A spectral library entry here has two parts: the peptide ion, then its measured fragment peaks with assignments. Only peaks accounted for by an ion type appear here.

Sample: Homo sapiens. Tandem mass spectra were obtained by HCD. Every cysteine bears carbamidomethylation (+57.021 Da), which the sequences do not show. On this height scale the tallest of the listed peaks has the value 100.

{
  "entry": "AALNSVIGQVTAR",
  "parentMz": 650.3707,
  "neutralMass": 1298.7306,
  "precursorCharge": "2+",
  "peak_list": [[744.434, 100, "y7"], [631.351, 71, "y6"], [930.534, 30, "y9"], [843.502, 26, "y8"], [1044.576, 22, "y10"], [641.860, 15, "precursor-17^2"], [556.307, 14, "b6"], [641.366, 12, "precursor-18^2"], [538.297, 11, "b6-18"], [256.165, 10, "b3"], [347.203, 10, "y3"], [539.283, 9, "b6-17"], [574.328, 9, "y5"], [228.134, 9, "int LN"], [370.207, 8, "b4"], [579.333, 7, "y11^2"], [457.236, 7, "b5"], [446.271, 7, "y4"], [652.364, 6, "b7-17"], [570.328, 5, "y11-18^2"], [669.391, 5, "b7"], [246.155, 5, "y2"], [143.081, 5, "b2"], [439.228, 4, "b5-18"], [528.312, 4, "a6"], [301.150, 4, "int NSV"], [1027.548, 3, "y10-17"], [175.118, 3, "y1"], [299.170, 3, "int ALN"]]
}
Certainty: 0.99